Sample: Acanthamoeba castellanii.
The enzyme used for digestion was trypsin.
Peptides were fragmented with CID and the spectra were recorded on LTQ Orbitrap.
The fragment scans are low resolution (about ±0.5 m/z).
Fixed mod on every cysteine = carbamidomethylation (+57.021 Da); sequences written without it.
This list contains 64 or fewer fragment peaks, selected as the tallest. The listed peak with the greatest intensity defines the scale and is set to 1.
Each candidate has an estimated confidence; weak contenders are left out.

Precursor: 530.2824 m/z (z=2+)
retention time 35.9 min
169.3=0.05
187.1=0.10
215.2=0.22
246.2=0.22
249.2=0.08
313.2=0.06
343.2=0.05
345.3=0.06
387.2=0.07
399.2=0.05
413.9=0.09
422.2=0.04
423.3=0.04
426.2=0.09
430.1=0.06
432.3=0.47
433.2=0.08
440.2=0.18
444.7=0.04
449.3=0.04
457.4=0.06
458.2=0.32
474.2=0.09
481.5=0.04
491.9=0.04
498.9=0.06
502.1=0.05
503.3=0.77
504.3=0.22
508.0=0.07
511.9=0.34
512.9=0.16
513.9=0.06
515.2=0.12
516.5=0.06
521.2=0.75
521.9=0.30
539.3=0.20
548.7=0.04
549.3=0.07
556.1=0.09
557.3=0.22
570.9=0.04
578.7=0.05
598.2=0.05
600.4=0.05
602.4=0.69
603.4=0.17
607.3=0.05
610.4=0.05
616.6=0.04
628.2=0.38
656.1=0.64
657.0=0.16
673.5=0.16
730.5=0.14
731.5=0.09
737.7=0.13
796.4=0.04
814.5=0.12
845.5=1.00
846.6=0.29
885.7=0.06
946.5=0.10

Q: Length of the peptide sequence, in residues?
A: The peptide is 10 residues long.

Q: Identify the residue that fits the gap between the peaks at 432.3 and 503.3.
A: For a gap of 71.0, the match is alanine (A), with residue mass 71.0.

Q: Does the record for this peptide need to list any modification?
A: No reportable modification.

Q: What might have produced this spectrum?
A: LTDGAVAWAR, very strong

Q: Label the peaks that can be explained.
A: 845.5 y8; 503.3 y4; 521.2 precursor-H2O++; 602.4 y5; 432.3 y3; 628.2 b7; 458.2 b5; 846.6 y8 13C; 504.3 y4 13C; 215.2 b2; 557.3 b6; 246.2 y2; 539.3 b6-H2O; 440.2 b5-H2O; 603.4 y5 13C; 673.5 y6; 730.5 y7; 814.5 b8; 946.5 y9; 187.1 a2; 433.2 y3 13C; 387.2 b4; 600.4 a7; 610.4 b7-H2O; 796.4 b8-H2O

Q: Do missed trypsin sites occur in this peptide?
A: Missed cleavages: none.

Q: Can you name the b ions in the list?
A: b2, b4, b5, b6, b7 and b8.

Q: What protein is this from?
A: PQQ enzyme repeat domain containing protein (ACA1_088220, L8GUL7), residues 293 to 302.